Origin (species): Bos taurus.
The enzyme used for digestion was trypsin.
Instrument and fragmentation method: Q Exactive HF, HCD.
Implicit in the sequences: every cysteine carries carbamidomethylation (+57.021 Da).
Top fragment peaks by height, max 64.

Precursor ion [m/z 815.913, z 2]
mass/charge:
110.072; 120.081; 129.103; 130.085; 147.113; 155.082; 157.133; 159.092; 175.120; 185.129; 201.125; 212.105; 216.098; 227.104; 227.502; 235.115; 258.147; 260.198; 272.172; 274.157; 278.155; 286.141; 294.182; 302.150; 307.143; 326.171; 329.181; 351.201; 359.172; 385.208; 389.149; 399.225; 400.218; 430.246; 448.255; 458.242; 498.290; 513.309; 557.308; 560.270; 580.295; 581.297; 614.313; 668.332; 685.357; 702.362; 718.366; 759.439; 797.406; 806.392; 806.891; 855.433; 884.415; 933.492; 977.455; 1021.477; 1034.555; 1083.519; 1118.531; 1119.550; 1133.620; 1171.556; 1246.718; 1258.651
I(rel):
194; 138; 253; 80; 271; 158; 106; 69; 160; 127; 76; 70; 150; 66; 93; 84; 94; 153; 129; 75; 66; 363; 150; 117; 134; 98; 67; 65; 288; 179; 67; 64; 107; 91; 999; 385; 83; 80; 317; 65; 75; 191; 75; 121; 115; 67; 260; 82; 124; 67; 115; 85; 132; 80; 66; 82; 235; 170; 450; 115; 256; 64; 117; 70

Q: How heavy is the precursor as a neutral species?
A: Computed: 1629.811 Da. Method: (m/z − 1.00728) × 2.

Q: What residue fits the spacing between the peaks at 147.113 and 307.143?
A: That is a gap of 160.030, so it matches cysteine (C) with carbamidomethylation (residue mass 160.031).

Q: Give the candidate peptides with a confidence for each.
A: {"ALTNLPHTDFTLCK": "99%"}

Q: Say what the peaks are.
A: 1118.531: y9, 147.113: y1, 129.103: y1-H2O, 110.072: H immonium, 120.081: F immonium, 307.143: y2, 884.415: y7, 185.129: b2, 400.218: b4, 157.133: a2, 1021.477: y8, 513.309: b5, 130.085: y1-NH3, 329.181: internal LTN

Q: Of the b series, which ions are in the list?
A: b2, b4 and b5.